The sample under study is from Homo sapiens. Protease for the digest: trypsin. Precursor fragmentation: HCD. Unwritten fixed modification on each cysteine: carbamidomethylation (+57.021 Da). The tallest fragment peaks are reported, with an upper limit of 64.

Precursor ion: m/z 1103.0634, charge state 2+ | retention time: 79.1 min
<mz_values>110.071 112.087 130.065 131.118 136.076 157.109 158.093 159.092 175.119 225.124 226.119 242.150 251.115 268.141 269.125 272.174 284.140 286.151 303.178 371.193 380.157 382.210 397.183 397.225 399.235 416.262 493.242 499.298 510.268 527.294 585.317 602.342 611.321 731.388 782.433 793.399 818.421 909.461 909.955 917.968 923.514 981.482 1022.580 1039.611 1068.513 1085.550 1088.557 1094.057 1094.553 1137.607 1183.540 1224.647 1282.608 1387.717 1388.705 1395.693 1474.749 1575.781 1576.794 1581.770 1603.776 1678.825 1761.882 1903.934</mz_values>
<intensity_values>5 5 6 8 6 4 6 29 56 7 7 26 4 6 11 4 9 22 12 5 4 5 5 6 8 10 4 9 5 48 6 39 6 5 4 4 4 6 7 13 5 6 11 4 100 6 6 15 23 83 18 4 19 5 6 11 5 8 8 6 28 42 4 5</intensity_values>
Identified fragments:
- 175.119: y1 +R
- 303.178: y2 +Q
- 416.262: y3 +L
- 602.342: y4 +W
- 731.388: y5 +E
- 818.421: y6 +S
- 981.482: y7 +Y
- 1068.513: y8 +S
- 1183.540: y9 +D
- 1282.608: y10 +V
- 1395.693: y11 +L
- 1581.770: y12 +W
- 1678.825: y13 +P
- 917.968: y14^2 +R
- 242.150: b2 +LQ
- 371.193: b3 +E
- 527.294: b4 +R
- 923.514: b7 +PWL
- 1022.580: b8 +V
- 1137.607: b9 +D
- 1224.647: b10 +S
- 1603.776: b13 +YSE
- 157.109: y1-H2O
- 158.093: y1-NH3
- 286.151: y2-NH3
- 399.235: y3-NH3
- 585.317: y4-NH3
- 909.461: y14-NH3^2
- 225.124: b2-NH3
- 510.268: b4-NH3
- 793.399: b6-NH3
- 499.298: a4
- 1575.781: a13
- 1094.057: precursor-H2O^2
- 1094.553: precursor-NH3^2
- 284.140: internal-PW
- 397.225: internal-PWL
- 611.321: internal-PWLVD
- 112.087: R-NH3 immonium
- 136.076: Y immonium
- 159.092: W immonium
- 909.955: y14-NH3^2 iso1
- 1576.794: a13 iso1
Peptide matches:
#1 LQERPWLVDSYSEWLQR 0.99
Modified residues: none; Monoisotopic mass: 2204.1015 Da; Precursor error: +4.9 ppm; Bonds covered: 15 of 16; Source protein: 4'-phosphopantetheine phosphatase (PANK4, Q9NVE7); Location: 593-609; Protein's organism: Homo sapiens; Neutral mass: 2204.112 Da